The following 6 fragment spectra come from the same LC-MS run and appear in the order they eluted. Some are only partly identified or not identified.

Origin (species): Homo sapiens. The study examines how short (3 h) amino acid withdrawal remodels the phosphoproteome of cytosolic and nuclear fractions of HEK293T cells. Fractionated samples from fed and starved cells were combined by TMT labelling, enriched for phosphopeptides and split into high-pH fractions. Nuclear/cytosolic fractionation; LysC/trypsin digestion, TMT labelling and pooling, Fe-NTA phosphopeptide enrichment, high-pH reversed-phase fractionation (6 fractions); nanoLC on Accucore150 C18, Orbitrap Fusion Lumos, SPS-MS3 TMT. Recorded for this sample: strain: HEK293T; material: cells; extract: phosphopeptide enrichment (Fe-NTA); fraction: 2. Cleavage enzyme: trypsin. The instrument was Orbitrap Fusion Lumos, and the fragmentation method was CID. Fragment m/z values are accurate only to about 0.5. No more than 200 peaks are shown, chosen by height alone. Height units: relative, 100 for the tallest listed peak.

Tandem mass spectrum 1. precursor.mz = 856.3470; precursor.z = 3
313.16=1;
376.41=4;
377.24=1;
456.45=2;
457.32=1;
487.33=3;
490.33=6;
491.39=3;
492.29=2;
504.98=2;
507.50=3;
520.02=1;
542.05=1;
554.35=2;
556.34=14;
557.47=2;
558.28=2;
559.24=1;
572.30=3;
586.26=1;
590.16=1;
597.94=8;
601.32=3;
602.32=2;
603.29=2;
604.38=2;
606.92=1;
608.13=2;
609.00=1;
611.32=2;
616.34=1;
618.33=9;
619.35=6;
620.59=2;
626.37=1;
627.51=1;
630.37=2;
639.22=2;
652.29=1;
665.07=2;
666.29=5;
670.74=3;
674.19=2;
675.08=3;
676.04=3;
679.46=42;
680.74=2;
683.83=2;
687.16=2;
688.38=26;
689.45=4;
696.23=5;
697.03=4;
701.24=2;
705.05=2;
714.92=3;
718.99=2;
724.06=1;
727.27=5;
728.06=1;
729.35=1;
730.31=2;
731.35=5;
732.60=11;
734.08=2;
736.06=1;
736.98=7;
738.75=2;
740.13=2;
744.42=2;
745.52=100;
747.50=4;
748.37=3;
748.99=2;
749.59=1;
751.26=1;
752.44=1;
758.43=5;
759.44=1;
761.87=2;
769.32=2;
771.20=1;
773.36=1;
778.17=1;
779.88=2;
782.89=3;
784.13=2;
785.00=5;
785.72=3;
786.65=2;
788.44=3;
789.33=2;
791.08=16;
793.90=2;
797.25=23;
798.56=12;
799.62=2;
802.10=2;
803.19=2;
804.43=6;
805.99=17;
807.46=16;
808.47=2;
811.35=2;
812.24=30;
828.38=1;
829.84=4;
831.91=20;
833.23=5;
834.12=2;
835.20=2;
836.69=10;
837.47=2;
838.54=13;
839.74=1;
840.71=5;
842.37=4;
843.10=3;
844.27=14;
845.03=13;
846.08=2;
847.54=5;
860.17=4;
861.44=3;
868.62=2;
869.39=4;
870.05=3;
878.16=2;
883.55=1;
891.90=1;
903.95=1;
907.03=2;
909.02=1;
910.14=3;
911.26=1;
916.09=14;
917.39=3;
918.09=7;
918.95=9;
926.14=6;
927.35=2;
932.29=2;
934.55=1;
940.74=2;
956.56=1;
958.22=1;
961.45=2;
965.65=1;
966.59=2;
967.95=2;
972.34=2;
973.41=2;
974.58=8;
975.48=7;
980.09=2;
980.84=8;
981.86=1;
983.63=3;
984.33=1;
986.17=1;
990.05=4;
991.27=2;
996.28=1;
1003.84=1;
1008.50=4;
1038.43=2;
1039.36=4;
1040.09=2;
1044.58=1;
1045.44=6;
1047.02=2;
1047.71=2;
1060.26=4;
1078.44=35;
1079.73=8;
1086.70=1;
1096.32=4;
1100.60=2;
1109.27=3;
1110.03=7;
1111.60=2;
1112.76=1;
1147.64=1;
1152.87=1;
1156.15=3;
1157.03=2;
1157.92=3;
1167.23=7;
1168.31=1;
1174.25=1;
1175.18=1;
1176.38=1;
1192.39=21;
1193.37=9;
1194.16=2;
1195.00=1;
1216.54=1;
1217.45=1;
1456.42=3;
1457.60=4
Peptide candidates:
- (tmt)-RVS(ph)VC(cam)AETYNPDEEEEDTD - 60%
- (tmt)-RVSVC(cam)AETY(ph)NPDEEEEDTD - 30%
- (tmt)-RVSVC(cam)AET(ph)YNPDEEEEDTD - 5%
The fragments leave the site open.
Taxon: Homo sapiens
Peak assignments (first sequence): [(745.52, "b(10)^2"), (679.46, "b(9)-H2O^2"), (1078.44, "y(9)"), (688.38, "b(9)^2"), (1192.39, "y(10)"), (556.34, "b(7)^2"), (916.09, "b(13)^2"), (1193.37, "y(10) 13C"), (597.94, "b(8)-H2O^2"), (1456.42, "y(12)"), (554.35, "b(3)-H3PO4"), (1111.60, "b(7)"), (1112.76, "b(7) 13C")]

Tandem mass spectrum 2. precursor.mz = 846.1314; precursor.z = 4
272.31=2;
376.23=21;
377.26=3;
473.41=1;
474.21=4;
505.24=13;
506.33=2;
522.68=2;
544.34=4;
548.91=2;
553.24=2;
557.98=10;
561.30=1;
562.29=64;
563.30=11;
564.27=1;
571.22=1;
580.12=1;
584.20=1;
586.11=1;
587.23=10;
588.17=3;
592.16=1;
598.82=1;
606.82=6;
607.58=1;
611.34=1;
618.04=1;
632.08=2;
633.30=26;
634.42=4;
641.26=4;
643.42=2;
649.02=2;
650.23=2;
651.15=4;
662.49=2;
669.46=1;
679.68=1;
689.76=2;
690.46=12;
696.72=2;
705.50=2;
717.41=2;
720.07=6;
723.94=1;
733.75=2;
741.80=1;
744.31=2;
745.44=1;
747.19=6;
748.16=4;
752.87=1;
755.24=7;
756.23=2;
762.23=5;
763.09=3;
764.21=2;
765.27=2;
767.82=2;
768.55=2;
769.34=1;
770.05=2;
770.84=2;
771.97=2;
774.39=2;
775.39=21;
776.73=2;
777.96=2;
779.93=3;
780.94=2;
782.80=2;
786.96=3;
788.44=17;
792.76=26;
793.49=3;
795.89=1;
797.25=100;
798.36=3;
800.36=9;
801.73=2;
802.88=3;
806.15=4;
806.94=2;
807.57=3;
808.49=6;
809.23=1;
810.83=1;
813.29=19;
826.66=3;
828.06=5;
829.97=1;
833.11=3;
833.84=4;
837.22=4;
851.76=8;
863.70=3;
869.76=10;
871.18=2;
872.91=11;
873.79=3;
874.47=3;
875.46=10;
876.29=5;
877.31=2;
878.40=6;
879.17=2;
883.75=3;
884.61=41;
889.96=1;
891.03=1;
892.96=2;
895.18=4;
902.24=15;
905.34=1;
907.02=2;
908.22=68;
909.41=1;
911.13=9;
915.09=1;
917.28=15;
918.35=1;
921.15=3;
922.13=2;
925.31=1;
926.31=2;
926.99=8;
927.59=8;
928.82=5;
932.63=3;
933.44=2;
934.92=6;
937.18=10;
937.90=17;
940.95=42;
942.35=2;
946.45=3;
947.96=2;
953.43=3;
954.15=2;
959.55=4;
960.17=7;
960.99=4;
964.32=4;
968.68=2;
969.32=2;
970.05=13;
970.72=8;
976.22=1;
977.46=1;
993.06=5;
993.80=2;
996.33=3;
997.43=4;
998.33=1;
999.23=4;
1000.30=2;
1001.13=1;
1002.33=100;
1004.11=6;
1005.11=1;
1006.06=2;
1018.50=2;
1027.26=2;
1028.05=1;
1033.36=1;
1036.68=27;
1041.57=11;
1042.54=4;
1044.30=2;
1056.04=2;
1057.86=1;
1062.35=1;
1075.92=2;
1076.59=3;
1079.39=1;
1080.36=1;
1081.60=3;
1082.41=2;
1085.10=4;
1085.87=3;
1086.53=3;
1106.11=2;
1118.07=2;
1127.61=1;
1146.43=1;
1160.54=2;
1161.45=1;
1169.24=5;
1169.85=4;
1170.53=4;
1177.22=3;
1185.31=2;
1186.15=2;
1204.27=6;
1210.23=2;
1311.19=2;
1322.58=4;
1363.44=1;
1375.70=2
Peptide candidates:
- (tmt)-EDLPAEN(deam)GETK(tmt)TEES(ph)PAS(ph)DEAGEK(tmt) - 90%
Molecular formula: C126[13C]12H222N29[15N]3O61P2
Error: -2.3 ppm
Taxon: Homo sapiens
Peak assignments: [(1002.33, "b(14)^2"), (562.29, "y(3)"), (1036.68, "b(15)-H3PO4^2"), (633.30, "y(4)"), (376.23, "y(1)"), (937.90, "b(13)^2"), (970.05, "y(22)^3"), (505.24, "y(2)"), (690.46, "y(10)^2"), (872.91, "b(12)^2"), (563.30, "y(3) 13C"), (869.76, "y(13)^2"), (587.23, "b(3)"), (557.98, "y(9)-H3PO4^2 or y(8)^2"), (634.42, "y(4) 13C"), (641.26, "y(10)-H3PO4^2"), (474.21, "b(2)"), (1085.10, "b(16)-H3PO4^2"), (588.17, "b(3) 13C"), (946.45, "y(7)-H3PO4"), (377.26, "y(1) 13C"), (744.31, "y(5)-H2O"), (506.33, "y(2) 13C"), (745.44, "y(5)-H2O 13C")]

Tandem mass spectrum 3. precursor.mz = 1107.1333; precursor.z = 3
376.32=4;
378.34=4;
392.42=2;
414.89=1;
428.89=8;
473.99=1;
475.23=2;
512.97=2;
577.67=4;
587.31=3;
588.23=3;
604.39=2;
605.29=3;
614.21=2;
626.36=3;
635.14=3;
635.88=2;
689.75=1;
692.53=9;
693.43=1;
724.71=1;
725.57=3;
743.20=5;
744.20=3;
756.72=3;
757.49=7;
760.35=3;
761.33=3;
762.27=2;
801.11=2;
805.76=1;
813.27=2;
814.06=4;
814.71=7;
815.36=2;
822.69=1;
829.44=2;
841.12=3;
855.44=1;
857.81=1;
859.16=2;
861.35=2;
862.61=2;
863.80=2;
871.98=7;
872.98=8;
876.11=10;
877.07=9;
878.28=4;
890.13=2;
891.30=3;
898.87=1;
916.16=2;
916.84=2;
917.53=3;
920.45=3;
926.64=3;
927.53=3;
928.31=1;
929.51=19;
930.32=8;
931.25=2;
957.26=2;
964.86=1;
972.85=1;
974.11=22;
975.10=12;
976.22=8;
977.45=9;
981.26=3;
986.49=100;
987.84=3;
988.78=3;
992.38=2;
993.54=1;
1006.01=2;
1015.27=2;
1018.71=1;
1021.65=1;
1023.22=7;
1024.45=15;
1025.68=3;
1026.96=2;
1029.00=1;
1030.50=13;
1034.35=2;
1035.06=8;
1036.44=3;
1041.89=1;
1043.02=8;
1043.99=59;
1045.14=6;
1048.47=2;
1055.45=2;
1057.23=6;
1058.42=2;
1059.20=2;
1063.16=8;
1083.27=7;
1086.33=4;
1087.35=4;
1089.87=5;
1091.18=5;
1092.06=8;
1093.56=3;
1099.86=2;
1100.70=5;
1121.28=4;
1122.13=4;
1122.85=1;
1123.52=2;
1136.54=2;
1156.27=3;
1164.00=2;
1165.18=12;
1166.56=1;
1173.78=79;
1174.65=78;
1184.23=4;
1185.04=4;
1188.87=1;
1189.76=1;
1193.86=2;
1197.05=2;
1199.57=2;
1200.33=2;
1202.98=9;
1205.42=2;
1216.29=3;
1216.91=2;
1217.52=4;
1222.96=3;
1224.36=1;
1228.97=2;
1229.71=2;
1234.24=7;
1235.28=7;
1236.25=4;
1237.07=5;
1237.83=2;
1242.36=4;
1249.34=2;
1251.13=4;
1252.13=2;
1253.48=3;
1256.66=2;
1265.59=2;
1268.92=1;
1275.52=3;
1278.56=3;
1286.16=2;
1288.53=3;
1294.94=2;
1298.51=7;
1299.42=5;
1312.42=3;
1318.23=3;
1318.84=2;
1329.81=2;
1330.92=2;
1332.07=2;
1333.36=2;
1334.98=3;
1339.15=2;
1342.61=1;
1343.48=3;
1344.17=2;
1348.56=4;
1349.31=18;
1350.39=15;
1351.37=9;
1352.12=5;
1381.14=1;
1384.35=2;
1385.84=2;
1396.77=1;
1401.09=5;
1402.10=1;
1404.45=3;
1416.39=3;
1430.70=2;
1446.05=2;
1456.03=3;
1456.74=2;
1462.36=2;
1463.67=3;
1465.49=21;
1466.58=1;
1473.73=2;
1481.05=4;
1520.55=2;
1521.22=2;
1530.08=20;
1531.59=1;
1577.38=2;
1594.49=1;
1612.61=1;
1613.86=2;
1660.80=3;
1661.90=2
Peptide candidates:
- (tmt)-K(tmt)PATPAEDDEDDDIDLFGS(ph)DNEEED - 99%
Molecular formula: C129[13C]8H206N29[15N]2O62P
Error: -2.6 ppm
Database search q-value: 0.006
Taxon: Homo sapiens
Peak assignments: [(1173.78, "b(17)^2"), (1043.99, "b(15)^2"), (974.11, "y(8)"), (929.51, "b(13)^2"), (1349.31, "y(11)"), (1350.39, "y(11) 13C"), (1024.45, "b(6)"), (975.10, "y(8) 13C"), (876.11, "y(8)-H3PO4"), (977.45, "b(14)-NH3^2 or b(14)-H2O^2"), (692.53, "b(9)^2"), (428.89, "b(4)^2"), (1023.22, "y(9)-H3PO4"), (1234.24, "y(10)"), (1235.28, "y(10) 13C"), (1121.28, "y(9)"), (1122.13, "y(9) 13C"), (587.31, "b(1)"), (635.14, "y(5)"), (1462.36, "y(12)"), (1577.38, "y(13)")]

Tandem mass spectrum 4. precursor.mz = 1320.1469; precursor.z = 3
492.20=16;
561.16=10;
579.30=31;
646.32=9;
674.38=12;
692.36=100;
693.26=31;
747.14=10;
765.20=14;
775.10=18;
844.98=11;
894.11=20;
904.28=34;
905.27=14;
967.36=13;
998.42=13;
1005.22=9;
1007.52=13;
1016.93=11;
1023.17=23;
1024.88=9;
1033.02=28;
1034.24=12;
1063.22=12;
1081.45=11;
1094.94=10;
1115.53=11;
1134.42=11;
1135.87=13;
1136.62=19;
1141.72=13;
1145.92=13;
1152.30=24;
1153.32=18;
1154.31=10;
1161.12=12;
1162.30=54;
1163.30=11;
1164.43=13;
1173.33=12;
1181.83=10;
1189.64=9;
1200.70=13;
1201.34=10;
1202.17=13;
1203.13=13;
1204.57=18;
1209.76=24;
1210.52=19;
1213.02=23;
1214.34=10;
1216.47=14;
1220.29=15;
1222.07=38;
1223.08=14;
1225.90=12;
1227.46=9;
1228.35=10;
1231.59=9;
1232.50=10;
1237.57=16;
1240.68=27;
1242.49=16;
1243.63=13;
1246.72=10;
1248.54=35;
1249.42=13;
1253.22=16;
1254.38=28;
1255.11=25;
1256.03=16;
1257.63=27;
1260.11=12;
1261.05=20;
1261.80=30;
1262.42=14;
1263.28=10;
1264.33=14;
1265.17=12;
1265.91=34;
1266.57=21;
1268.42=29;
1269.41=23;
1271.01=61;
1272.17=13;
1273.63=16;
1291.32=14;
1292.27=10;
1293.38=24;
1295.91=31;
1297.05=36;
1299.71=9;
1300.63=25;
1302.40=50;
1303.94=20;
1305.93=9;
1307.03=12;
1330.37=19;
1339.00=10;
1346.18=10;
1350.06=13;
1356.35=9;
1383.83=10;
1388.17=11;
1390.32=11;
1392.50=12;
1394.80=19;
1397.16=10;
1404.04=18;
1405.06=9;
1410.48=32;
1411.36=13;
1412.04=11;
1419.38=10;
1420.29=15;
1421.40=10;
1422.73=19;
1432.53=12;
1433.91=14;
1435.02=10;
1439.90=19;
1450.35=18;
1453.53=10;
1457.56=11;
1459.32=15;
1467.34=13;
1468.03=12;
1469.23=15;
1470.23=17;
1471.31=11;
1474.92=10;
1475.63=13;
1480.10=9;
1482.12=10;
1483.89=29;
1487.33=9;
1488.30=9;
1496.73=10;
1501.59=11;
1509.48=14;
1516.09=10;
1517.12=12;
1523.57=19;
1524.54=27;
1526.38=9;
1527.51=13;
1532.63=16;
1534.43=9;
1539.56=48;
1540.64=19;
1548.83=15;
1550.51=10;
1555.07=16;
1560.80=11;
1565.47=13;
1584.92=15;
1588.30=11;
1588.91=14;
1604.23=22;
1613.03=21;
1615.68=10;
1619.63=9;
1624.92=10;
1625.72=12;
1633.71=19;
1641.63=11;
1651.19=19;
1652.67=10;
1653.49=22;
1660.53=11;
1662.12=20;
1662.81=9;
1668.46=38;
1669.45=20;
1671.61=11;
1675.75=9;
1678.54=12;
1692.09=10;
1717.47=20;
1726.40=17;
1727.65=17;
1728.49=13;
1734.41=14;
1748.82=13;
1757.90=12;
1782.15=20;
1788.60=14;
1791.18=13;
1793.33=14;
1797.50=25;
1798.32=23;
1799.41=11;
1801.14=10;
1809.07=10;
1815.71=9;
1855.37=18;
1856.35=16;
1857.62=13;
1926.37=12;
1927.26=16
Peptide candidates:
- (tmt)-VYSLPDGTFS(ph)S(ph)DEDEEEEEEEEEEEEEEET selected as M+1 - 30%
- (tmt)-VYSLPDGT(ph)FS(ph)SDEDEEEEEEEEEEEEEEET selected as M+1 - 30%
- (tmt)-VYSLPDGT(ph)FSS(ph)DEDEEEEEEEEEEEEEEET selected as M+1 - 30%
The fragments leave the site open.
Taxon: Homo sapiens
Peak assignments (first sequence): [(692.36, "b(4)"), (1539.56, "y(12)"), (1668.46, "y(13)"), (904.28, "b(6)"), (1410.48, "y(11)"), (579.30, "b(3)"), (693.26, "b(4) 13C"), (1797.50, "y(14)"), (1152.30, "y(9)"), (1798.32, "y(14) 13C"), (1023.17, "y(8)"), (1669.45, "y(13) 13C"), (1540.64, "y(12) 13C"), (1855.37, "b(28)^2"), (1153.32, "y(9) 13C"), (492.20, "b(2)"), (1532.63, "b(23)^2"), (905.27, "b(6) 13C"), (765.20, "y(6)"), (1411.36, "y(11) 13C"), (1468.03, "b(22)^2"), (1339.00, "b(20)^2")]

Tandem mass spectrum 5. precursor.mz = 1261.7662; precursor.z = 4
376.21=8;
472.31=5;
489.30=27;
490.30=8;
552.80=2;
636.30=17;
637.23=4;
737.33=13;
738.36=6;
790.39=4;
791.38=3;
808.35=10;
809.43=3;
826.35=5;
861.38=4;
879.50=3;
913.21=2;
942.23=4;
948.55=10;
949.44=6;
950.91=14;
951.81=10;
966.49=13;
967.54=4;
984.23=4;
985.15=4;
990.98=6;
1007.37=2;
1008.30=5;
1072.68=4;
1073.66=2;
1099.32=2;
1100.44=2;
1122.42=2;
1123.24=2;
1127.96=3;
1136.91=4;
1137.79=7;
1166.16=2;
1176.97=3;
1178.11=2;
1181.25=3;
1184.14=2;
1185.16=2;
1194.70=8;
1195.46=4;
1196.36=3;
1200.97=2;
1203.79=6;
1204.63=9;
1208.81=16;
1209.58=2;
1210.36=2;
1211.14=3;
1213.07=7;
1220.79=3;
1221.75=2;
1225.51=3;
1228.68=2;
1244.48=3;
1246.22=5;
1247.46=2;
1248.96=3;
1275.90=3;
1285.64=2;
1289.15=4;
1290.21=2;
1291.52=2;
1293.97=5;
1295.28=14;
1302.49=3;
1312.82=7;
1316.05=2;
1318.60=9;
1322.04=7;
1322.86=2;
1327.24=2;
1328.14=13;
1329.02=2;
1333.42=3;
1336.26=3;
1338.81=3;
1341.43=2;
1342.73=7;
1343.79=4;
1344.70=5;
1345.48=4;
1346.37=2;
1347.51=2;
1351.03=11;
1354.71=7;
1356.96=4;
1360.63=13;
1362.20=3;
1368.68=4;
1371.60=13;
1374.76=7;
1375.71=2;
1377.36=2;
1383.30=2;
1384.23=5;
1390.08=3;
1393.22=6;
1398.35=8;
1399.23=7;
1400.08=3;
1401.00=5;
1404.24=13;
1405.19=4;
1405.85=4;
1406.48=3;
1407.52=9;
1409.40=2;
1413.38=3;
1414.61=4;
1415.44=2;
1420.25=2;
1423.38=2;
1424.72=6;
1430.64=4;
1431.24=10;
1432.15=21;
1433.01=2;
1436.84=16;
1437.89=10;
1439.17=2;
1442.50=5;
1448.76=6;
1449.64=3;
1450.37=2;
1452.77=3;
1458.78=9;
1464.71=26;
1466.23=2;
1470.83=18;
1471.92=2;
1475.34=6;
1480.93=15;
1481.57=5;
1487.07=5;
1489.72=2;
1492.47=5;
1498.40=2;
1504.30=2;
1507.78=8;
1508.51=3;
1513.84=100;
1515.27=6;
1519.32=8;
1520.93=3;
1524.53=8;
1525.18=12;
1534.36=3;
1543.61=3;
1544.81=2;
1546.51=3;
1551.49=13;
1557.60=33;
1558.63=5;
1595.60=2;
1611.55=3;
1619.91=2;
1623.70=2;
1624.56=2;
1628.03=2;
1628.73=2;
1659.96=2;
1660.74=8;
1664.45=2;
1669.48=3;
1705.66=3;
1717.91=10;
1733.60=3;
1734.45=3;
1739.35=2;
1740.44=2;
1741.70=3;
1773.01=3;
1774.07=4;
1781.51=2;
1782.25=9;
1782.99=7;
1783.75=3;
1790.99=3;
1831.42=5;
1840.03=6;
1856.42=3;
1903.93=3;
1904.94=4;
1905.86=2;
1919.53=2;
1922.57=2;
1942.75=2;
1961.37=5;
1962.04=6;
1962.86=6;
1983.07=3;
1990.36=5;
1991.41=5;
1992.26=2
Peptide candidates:
- (tmt)-QNPEQSADEDAEK(tmt)NEEDS(ph)EGS(ph)S(ph)DEDEDEDGVSAATFLK(tmt) - 80%
Peak assignments: [(489.30, "y(2)"), (1464.71, "y(12)-NH3"), (636.30, "y(3)"), (950.91, "b(13)^2"), (737.33, "y(4)"), (966.49, "y(7)"), (1525.18, "y(36)^3"), (1717.91, "b(25)^2"), (808.35, "y(5) or b(5)-H2O"), (948.55, "y(7)-H2O"), (1782.25, "b(26)^2"), (1194.70, "b(17)^2"), (490.30, "y(2) 13C"), (376.21, "y(1)"), (1322.04, "b(20)-H3PO4^2"), (738.36, "y(4) 13C"), (1481.57, "y(12)"), (826.35, "b(5)"), (790.39, "y(5)-H2O"), (967.54, "y(7) 13C"), (1414.61, "b(11)"), (637.23, "y(3) 13C"), (1543.61, "b(12)"), (879.50, "y(6)"), (1546.51, "b(23)-H3PO4^2"), (1099.32, "b(8)"), (1415.44, "b(11) 13C")]

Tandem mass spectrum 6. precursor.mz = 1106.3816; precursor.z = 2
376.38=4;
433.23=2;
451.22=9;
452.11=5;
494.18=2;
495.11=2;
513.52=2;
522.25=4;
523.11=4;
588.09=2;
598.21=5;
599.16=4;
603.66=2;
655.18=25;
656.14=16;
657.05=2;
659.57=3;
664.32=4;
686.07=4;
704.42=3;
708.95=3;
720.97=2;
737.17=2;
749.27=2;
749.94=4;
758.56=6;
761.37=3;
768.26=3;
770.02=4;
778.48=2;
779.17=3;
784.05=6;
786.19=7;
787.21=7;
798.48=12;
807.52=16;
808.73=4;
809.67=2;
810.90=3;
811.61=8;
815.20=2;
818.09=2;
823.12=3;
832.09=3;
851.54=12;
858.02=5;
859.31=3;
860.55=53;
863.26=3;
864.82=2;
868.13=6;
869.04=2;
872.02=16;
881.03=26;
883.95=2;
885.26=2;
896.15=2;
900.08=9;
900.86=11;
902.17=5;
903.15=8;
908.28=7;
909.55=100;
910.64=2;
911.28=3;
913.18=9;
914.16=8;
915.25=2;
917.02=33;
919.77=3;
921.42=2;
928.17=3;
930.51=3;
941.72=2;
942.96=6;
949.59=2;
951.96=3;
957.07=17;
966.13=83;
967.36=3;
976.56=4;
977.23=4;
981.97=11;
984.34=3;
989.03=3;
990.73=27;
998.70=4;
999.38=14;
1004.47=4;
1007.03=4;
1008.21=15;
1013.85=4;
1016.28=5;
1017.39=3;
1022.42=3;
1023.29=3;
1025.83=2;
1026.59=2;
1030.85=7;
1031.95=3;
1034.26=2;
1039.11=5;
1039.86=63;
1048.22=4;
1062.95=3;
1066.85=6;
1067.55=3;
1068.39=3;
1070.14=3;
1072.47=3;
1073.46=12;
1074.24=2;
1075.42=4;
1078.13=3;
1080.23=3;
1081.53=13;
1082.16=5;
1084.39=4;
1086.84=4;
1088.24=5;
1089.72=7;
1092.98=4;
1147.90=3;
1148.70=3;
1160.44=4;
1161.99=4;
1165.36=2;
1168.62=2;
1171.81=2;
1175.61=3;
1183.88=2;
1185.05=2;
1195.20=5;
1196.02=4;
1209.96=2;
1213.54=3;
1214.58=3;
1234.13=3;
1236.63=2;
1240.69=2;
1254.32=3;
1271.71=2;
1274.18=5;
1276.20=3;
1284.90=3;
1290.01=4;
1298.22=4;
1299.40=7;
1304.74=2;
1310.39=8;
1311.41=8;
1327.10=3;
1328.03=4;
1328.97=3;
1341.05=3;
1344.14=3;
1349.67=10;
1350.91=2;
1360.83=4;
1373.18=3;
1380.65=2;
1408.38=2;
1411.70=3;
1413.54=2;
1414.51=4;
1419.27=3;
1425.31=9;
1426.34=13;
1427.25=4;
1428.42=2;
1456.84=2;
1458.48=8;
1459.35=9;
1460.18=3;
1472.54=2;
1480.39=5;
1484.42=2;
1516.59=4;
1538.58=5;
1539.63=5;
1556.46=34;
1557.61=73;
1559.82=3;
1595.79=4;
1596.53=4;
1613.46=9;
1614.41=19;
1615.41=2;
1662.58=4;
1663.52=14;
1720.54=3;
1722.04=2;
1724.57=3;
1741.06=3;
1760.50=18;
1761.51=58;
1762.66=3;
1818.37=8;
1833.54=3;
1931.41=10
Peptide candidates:
- (tmt)-EES(ph)EES(ph)DDDMGFGLFD selected as M+1 - 90%
Molecular formula: C83[13C]4H126N17[15N]O43P2S
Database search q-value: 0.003
Peak assignments: [(1556.46, "y(13)"), (917.02, "b(14)-H3PO4^2"), (655.18, "b(3) or y(6)"), (1760.50, "b(12)"), (1613.46, "b(11)"), (451.22, "y(4)"), (913.18, "b(5)"), (1425.31, "b(9)"), (1311.41, "b(8) 13C"), (1310.39, "b(8)"), (598.21, "y(5)"), (1016.28, "y(9)"), (1662.58, "b(12)-H3PO4"), (768.26, "y(7)-H2O"), (1080.23, "b(6)"), (1017.39, "y(9) 13C"), (885.26, "a(5)")]